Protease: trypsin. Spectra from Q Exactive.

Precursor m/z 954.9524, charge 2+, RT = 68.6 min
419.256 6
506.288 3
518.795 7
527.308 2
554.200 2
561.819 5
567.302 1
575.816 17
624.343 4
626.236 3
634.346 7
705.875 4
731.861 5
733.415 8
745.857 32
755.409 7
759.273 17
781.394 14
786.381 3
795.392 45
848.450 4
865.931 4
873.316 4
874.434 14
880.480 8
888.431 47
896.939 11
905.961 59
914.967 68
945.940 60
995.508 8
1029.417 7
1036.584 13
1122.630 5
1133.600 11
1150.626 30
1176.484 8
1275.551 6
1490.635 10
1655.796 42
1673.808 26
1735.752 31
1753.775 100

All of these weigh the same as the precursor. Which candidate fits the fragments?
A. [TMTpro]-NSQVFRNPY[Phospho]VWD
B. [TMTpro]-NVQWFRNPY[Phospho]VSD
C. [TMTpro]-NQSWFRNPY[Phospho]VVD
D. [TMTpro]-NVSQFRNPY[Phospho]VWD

(A)

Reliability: 99%
Peak identities:
ion	m/z
b1	419.26
b2	506.29
b6(2+)	518.80
internal NPY[Phospho]V	554.20
b7-NH3(2+)	567.30
b7(2+)	575.82
b8(2+)	624.34
internal PY[Phospho]VW	626.24
b3	634.35
b4	733.42
b9(2+)	745.86
y5	759.27
b10-H2O(2+)	786.38
b10(2+)	795.39
y6	873.32
b5	880.48
b11(2+)	888.43
precursor-H3PO4(2+)	905.96
precursor-H2O(2+)	945.94
y7	1029.42
b6	1036.58
a7	1122.63
b7-NH3	1133.60
b7	1150.63
y8	1176.48
y9	1275.55
y11	1490.64